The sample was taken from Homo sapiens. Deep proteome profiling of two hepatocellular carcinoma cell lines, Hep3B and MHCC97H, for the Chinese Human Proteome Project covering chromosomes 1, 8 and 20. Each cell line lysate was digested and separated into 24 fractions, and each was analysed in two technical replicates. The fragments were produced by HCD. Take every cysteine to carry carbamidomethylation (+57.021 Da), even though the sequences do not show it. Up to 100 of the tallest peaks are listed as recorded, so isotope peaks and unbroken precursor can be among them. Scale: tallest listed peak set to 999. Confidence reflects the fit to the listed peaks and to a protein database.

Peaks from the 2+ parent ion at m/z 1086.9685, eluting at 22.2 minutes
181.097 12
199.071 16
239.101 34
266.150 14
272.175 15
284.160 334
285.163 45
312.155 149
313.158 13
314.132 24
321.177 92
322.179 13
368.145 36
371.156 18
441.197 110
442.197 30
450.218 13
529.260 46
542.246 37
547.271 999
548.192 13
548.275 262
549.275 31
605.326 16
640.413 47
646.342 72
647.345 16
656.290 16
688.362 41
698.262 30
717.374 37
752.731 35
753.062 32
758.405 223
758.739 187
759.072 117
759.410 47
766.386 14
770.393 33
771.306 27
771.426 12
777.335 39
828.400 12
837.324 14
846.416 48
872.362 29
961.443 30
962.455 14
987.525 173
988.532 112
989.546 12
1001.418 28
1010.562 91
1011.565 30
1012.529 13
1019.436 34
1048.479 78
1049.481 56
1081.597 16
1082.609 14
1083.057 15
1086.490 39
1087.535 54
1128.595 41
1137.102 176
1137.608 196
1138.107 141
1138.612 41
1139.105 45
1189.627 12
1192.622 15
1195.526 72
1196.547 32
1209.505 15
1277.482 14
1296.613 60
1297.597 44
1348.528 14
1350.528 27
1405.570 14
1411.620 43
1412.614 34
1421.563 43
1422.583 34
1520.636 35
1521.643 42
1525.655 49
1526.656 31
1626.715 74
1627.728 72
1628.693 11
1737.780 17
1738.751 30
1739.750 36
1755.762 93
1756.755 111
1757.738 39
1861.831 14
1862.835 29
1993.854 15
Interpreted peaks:
y3 +SSK	321.18
y4 +E	450.22
y5 +P	547.27
y6 +V	646.34
y7 +A	717.37
y8 +E	846.42
y9 +D	961.44
y10 +S	1048.48
y11 +F	1195.53
y12 +T	1296.61
y13 +D	1411.62
y14 +N	1525.66
y15 +T	1626.72
y16 +E	1755.76
y5-H2O	529.26
y8-H2O	828.40
y16-NH3	1738.75
internal PES	314.13
y3 13C	322.18
y5 13C	548.28
y5 13C2	549.28
y6 13C	647.35
y10 13C	1049.48
y13 13C	1412.61
y14 13C	1526.66
y15 13C	1627.73
y16-NH3 13C	1739.75
y16 13C	1756.76
Top candidate: [+42.0106]-M[+15.9949]DIETNDTFSDEAVPESSK
Estimated confidence: 90%
Mods: acetylation on the N-terminus and oxidation on M1 | Calculated monoisotopic mass: 2171.9052 Da | Precursor mass error: +7.9 ppm | Taxon: Homo sapiens | Residues whose order the peaks leave open: M1-I3, S17-K19